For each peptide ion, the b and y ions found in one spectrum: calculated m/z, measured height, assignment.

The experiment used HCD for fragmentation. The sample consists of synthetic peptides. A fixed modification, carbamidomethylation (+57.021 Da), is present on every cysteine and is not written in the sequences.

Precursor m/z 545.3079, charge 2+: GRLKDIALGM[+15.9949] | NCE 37
166.053: 81.0 <y(1)>
214.130: 6.0 <b(2)>
223.075: 100.0 <y(2)>
285.672: 3.0 <b(5)++>
327.214: 2.0 <b(3)>
336.159: 20.0 <y(3)>
342.214: 8.0 <b(6)++>
377.732: 8.0 <b(7)++>
407.196: 3.0 <y(4)>
434.274: 3.0 <b(8)++>
455.309: 11.0 <b(4)>
462.785: 2.0 <b(9)++>
570.336: 74.0 <b(5)>
683.420: 28.0 <b(6)>
754.457: 82.0 <b(7)>
867.541: 40.0 <b(8)>
924.562: 24.0 <b(9)>

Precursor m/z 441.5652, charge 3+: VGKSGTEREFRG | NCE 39
157.097: 5.0 <b(2)>
332.680: 7.0 <y(5)++>
379.209: 29.0 <y(3)>
397.201: 3.0 <y(6)++>
476.236: 13.0 <y(8)++>
508.251: 9.0 <y(4)>
519.752: 100.0 <y(9)++>
583.799: 27.0 <y(10)++>
612.310: 74.0 <y(11)++>

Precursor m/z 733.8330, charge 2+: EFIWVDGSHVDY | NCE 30
182.081: 4.0 <y(1)>
277.118: 100.0 <b(2)>
297.108: 6.0 <y(2)>
390.202: 27.0 <b(3)>
533.235: 17.0 <y(4)>
539.235: 6.0 <y(9)++>
576.282: 12.0 <b(4)>
620.267: 4.0 <y(5)>
675.350: 5.0 <b(5)>
677.289: 25.0 <y(6)>
792.316: 51.0 <y(7)>
891.384: 58.0 <y(8)>
1077.464: 65.0 <y(9)>
1190.548: 18.0 <y(10)>

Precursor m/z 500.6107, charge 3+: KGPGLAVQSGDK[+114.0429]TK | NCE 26
147.113: 3.0 <y(1)>
186.124: 1.0 <b(2)>
245.653: 1.0 <y(3)++>
248.160: 7.0 <y(2)>
262.663: 6.0 <b(6)++>
303.166: 2.0 <y(4)++>
312.197: 17.0 <b(7)++>
331.677: 6.0 <y(5)++>
340.198: 1.0 <b(4)>
375.193: 22.0 <y(6)++>
376.227: 19.0 <b(8)++>
419.743: 9.0 <b(9)++>
439.222: 14.0 <y(7)++>
453.282: 17.0 <b(5)>
488.757: 5.0 <y(8)++>
490.298: 10.0 <y(3)>
524.319: 100.0 <b(6)>
605.325: 14.0 <y(4)>
623.388: 78.0 <b(7)>
626.836: 1.0 <b(12)++>
657.854: 2.0 <y(12)++>
662.347: 40.0 <y(5)>
677.360: 3.0 <b(13)++>
686.365: 3.0 <y(13)++>
749.379: 89.0 <y(6)>
751.446: 14.0 <b(8)>
838.478: 2.0 <b(9)>
877.437: 13.0 <y(7)>

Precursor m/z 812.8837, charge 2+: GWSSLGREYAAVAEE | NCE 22
148.060: 24.0 <y(1)>
244.108: 10.0 <b(2)>
277.103: 45.0 <y(2)>
331.140: 4.0 <b(3)>
348.140: 88.0 <y(3)>
447.209: 30.0 <y(4)>
518.246: 15.0 <y(5)>
519.249: 2.0 <y(9)++>
531.256: 3.0 <b(5)>
554.265: 13.0 <b(10)++>
589.283: 10.0 <y(6)>
589.783: 79.0 <b(11)++>
604.301: 1.0 <y(11)++>
639.317: 77.0 <b(12)++>
674.836: 58.0 <b(13)++>
691.333: 2.0 <y(13)++>
739.357: 44.0 <b(14)++>
744.379: 4.0 <b(7)>
752.346: 2.0 <y(7)>
873.421: 6.0 <b(8)>
1036.485: 15.0 <b(9)>
1037.490: 6.0 <y(9)>
1094.511: 10.0 <y(10)>
1107.522: 29.0 <b(10)>
1178.559: 60.0 <b(11)>
1207.595: 2.0 <y(11)>
1277.627: 100.0 <b(12)>
1294.627: 3.0 <y(12)>
1348.664: 45.0 <b(13)>
1381.659: 4.0 <y(13)>
1477.707: 2.0 <b(14)>

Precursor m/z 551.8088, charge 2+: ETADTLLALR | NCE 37
175.119: 37.0 <y(1)>
231.098: 10.0 <b(2)>
288.203: 16.0 <y(2)>
359.240: 61.0 <y(3)>
472.324: 100.0 <y(4)>
585.408: 62.0 <y(5)>
686.456: 79.0 <y(6)>
801.483: 68.0 <y(7)>
872.520: 70.0 <y(8)>
973.568: 7.0 <y(9)>

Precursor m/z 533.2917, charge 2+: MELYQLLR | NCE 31
175.119: 14.0 <y(1)>
261.090: 89.0 <b(2)>
288.203: 10.0 <y(2)>
346.708: 2.0 <y(5)++>
374.174: 19.0 <b(3)>
401.287: 14.0 <y(3)>
403.250: 3.0 <y(6)++>
529.346: 39.0 <y(4)>
537.238: 2.0 <b(4)>
692.409: 75.0 <y(5)>
805.493: 100.0 <y(6)>
934.536: 39.0 <y(7)>

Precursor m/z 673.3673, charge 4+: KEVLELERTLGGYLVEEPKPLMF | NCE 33
166.086: 100.0 <y(1)>
258.145: 5.0 <b(2)>
297.127: 16.0 <y(2)>
357.213: 7.0 <b(3)>
366.709: 8.0 <y(6)++>
470.297: 9.0 <b(4)>
499.287: 3.0 <b(8)++>
507.264: 21.0 <y(4)>
549.811: 3.0 <b(9)++>
599.340: 5.0 <b(5)>
606.353: 5.0 <b(10)++>
634.864: 3.0 <b(11)++>
635.359: 6.0 <y(5)>
663.375: 25.0 <b(12)++>
712.424: 2.0 <b(6)>
732.411: 28.0 <y(6)>
744.906: 64.0 <b(13)++>
761.086: 2.0 <b(20)+++>
798.781: 5.0 <b(21)+++>
801.448: 51.0 <b(14)++>
842.461: 3.0 <b(22)+++>
850.983: 16.0 <b(15)++>
861.454: 4.0 <y(7)>
915.504: 9.0 <b(16)++>
980.025: 12.0 <b(17)++>
990.496: 8.0 <y(8)>
1089.565: 3.0 <y(9)>
1211.699: 2.0 <b(10)>
1325.742: 1.0 <b(12)>
1488.806: 2.0 <b(13)>

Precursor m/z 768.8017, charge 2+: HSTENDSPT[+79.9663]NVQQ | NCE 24
147.076: 69.0 <y(1)>
225.098: 4.0 <b(2)>
275.135: 85.0 <y(2)>
374.203: 12.0 <y(3)>
455.188: 7.0 <b(4)>
569.231: 9.0 <b(5)>
631.738: 29.0 <b(11)++>
684.258: 27.0 <b(6)>
695.767: 6.0 <b(12)++>
766.313: 26.0 <y(6)>
771.290: 90.0 <b(7)>
853.345: 5.0 <y(7)>
868.343: 6.0 <b(8)>
1163.400: 19.0 <b(10)>
1262.469: 100.0 <b(11)>
1390.527: 44.0 <b(12)>